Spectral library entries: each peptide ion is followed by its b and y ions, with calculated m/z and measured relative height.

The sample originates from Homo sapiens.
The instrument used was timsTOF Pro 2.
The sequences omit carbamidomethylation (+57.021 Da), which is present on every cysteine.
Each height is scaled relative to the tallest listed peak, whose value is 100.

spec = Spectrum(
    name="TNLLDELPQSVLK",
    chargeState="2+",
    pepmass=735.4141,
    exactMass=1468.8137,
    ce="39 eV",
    mz=[329.182, 442.266, 446.297, 557.293, 671.409, 686.336, 784.493, 799.420, 913.535, 1028.562, 1141.646, 1254.730],
    intensity=[100, 73, 58, 30, 97, 62, 56, 32, 70, 47, 41, 47],
    label=["b(3)", "b(4)", "y(4)", "b(5)", "y(6)", "b(6)", "y(7)", "b(7)", "y(8)", "y(9)", "y(10)", "y(11)"]
)

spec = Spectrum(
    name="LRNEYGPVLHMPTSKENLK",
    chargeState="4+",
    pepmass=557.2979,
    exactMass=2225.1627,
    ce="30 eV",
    mz=[415.711, 458.759, 513.278, 592.808, 676.341, 698.884, 718.409, 733.363, 747.411, 775.922, 819.457, 916.510, 929.484, 1042.568],
    intensity=[90, 69, 62, 84, 78, 76, 68, 94, 100, 59, 49, 42, 39, 33],
    label=["b(7)++", "y(8)++", "b(4)", "y(10)++", "b(5)", "y(12)++", "y(6)", "b(6)", "y(13)++", "y(14)++", "y(7)", "y(8)", "b(8)", "b(9)"]
)

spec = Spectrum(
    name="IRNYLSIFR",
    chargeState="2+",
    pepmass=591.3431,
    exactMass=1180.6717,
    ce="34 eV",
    mz=[270.192, 522.303, 547.299, 660.383, 798.451, 860.499, 912.494, 1007.567],
    intensity=[68, 96, 100, 60, 50, 91, 70, 70],
    label=["b(2)", "y(4)", "b(4)", "b(5)", "y(6)", "b(7)", "y(7)", "b(8)"]
)

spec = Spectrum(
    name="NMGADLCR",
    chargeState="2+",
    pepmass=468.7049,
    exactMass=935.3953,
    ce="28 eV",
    mz=[303.112, 448.234, 563.261, 634.298, 691.319, 822.360],
    intensity=[42, 49, 35, 46, 100, 19],
    label=["b(3)", "y(3)", "y(4)", "y(5)", "y(6)", "y(7)"]
)

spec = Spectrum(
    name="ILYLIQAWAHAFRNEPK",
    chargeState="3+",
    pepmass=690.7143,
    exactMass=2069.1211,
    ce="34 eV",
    mz=[227.175, 390.239, 431.233, 499.762, 503.323, 535.281, 628.320, 663.839, 727.868, 744.465, 784.410, 840.952, 861.458, 922.484, 979.026, 1069.554],
    intensity=[54, 56, 41, 30, 42, 38, 44, 39, 35, 24, 10, 47, 29, 100, 52, 19],
    label=["b(2)", "b(3)", "y(7)++", "y(8)++", "b(4)", "y(9)++", "y(10)++", "y(11)++", "y(12)++", "b(6)", "y(13)++", "y(14)++", "y(7)", "y(15)++", "y(16)++", "y(9)"]
)

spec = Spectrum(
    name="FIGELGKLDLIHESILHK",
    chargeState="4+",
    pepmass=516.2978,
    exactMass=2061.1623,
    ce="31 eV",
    mz=[284.172, 397.256, 510.340, 597.372, 659.380, 726.414, 751.938, 863.473, 901.512, 976.557],
    intensity=[76, 64, 64, 50, 69, 93, 67, 33, 100, 34],
    label=["y(2)", "y(3)", "y(4)", "y(5)", "y(11)++", "y(6)", "y(13)++", "y(7)", "y(16)++", "y(8)"]
)

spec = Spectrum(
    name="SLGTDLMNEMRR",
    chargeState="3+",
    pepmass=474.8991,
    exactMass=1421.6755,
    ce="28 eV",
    mz=[418.697, 462.261, 475.239, 532.752, 583.276, 611.787, 624.789, 705.346, 836.387],
    intensity=[70, 32, 85, 59, 33, 100, 73, 16, 55],
    label=["y(6)++", "y(3)", "y(7)++", "y(8)++", "y(9)++", "y(10)++", "b(11)++", "y(5)", "y(6)"]
)

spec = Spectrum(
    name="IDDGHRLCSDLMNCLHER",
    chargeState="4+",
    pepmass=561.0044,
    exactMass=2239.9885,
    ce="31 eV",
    mz=[277.656, 304.162, 344.145, 357.671, 414.693, 441.220, 480.213, 527.740, 554.305, 585.254, 641.796, 694.327, 707.316, 714.335, 764.338, 774.342, 807.411, 828.378, 844.353, 852.392, 900.895, 959.419, 1054.474, 1072.503, 1169.500, 1187.530],
    intensity=[55, 36, 49, 87, 69, 64, 13, 38, 55, 37, 56, 64, 88, 100, 84, 71, 21, 68, 61, 47, 99, 40, 26, 34, 15, 69],
    label=["y(4)++", "y(2)", "b(3)", "y(5)++", "y(6)++", "y(3)", "y(7)++", "b(9)++", "y(4)", "b(10)++", "b(11)++", "b(6)", "b(12)++", "y(5)", "b(13)++", "y(12)++", "b(7)", "y(6)", "b(14)++", "y(13)++", "b(15)++", "y(7)", "b(9)", "y(8)", "b(10)", "y(9)"]
)